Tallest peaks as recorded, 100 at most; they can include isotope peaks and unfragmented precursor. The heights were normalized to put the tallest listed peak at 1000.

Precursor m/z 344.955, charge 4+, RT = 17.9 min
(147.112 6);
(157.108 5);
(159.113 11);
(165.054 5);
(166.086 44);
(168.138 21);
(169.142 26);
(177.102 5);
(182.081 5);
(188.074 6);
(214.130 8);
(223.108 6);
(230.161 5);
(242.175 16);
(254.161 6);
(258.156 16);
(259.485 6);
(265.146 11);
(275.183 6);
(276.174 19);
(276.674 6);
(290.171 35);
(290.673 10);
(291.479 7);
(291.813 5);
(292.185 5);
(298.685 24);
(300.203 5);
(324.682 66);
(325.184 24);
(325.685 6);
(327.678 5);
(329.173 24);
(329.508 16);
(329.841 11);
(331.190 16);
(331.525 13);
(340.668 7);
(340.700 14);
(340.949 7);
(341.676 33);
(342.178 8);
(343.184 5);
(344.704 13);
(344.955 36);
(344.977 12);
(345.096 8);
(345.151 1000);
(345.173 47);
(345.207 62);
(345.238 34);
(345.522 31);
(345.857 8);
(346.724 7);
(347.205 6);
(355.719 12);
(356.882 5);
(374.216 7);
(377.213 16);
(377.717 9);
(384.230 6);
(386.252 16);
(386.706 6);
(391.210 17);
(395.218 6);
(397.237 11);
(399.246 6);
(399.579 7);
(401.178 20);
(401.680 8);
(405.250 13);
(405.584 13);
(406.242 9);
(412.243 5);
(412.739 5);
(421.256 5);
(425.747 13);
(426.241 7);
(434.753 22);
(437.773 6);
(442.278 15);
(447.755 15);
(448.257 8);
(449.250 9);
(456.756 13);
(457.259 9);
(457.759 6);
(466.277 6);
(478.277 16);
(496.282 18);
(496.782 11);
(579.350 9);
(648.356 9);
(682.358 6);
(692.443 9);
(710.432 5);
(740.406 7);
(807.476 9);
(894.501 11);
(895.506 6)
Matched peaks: y1 +Y (182.081), y3 +RK (466.277), y5 +II (692.443), y5^2 (346.724), y6 +D (807.476), y7 +S (894.501), y7^2 (447.755), y8^2 +P (496.282), y8^3 (331.190), b2 +RT (258.156), b3 +K (386.252), b10^3 (399.246), y3-17 (449.250), b7-17^2 (391.210), a2 (230.161), precursor-17^4 (340.700), precursor^4 (344.955), y8^3+i (331.525), precursor-17^4+i (340.949), b10^3+i (399.579), y7^2+i (448.257), y8^2+i (496.782), y7+i (895.506)
Matches:
1. RTKPSDIIRKY (99%)
Calculated monoisotopic mass: 1375.7936 Da
Backbone bonds with an ion: 7 of 10
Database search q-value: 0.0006
Protein match: DBF4-type zinc finger-containing protein 2 (ZDBF2, Q9HCK1)
Location: 2216-2226
Taxon: Homo sapiens
Observed mass: 1375.791 Da

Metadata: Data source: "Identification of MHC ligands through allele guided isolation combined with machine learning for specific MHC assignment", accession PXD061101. The biological source of the sample is Homo sapiens. Conditions of this sample: strain: LP-1; material: cell line MHC class I immunopeptides; extract: sequential acetonitrile elution (mix). The analysis was done without digesting the sample with a protease. MS instrument: Q Exactive | fragmentation: HCD.